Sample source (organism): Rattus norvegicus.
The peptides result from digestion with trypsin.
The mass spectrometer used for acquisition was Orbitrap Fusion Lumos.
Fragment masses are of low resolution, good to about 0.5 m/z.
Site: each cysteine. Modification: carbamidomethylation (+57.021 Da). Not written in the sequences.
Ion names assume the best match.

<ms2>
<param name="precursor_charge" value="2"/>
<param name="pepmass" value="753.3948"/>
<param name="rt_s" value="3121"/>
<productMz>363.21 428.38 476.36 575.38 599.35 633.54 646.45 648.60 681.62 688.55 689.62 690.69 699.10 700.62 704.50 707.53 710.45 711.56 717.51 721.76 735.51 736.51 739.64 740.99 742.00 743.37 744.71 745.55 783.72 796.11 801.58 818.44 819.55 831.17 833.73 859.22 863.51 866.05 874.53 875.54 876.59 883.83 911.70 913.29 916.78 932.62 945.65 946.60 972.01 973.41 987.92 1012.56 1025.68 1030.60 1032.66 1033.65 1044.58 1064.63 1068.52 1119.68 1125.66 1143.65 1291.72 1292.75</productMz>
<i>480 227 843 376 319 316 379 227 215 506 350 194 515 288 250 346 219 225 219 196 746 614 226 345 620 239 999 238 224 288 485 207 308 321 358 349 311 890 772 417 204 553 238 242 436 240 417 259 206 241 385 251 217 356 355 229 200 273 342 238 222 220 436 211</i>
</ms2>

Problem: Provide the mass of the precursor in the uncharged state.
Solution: That works out to 1504.775 Da: (m/z − 1.00728) × 2.

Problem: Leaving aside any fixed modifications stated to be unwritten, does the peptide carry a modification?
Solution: Negative.

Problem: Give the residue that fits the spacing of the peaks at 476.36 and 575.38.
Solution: The gap amounts to 99.02; the matching residue is valine (V) at residue mass 99.07.

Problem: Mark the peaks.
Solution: y3 (363.21), y4 (476.36), y5 (575.38), y13²⁺ (646.45), y6 (688.55), parent-H2O²⁺ (744.71), b9 (818.44), y8 (874.53), y8 M+1 (875.54), y9 (945.65), y9 M+1 (946.60), b11-H2O (1012.56), b11 (1030.60), y10 (1032.66), y10 M+1 (1033.65), y11 (1119.68), b12-H2O (1125.66), b12 (1143.65), y13 (1291.72), y13 M+1 (1292.75)

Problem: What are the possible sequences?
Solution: TLGDSSAGELVLSTR, 99%

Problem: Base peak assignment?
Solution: m/z 744.71 corresponds to parent-H2O²⁺, i.e. the whole peptide after loss of water.

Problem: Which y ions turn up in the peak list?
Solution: y3, y4, y5, y6, y8, y9, y10, y11 and y13.

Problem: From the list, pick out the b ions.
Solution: b9, b11 and b12.

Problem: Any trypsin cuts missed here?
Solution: The peptide contains none.